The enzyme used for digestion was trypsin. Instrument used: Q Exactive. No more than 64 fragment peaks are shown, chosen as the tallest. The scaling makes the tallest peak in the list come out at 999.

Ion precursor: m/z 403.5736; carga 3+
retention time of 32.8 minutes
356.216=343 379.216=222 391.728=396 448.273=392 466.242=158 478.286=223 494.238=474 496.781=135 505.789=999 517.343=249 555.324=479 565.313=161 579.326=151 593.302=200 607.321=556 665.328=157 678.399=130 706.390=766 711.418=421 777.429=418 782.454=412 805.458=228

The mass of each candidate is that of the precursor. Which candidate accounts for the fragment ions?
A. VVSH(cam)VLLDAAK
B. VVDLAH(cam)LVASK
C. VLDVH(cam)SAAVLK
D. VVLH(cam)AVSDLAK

B, sequence VVDLAH(cam)LVASK. Matches (b and y ions) = 3 for A, 9 for B, 3 for C and 2 for D.

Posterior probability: 0.90
Ions assigned: 356.22 = y6++; 391.73 = y7++; 448.27 = y8++; 494.24 = int DLAH(cam); 496.78 = y9-H2O++; 505.79 = y9++; 517.34 = y5; 555.32 = y10++; 711.42 = y6; 782.45 = y7; 805.46 = b7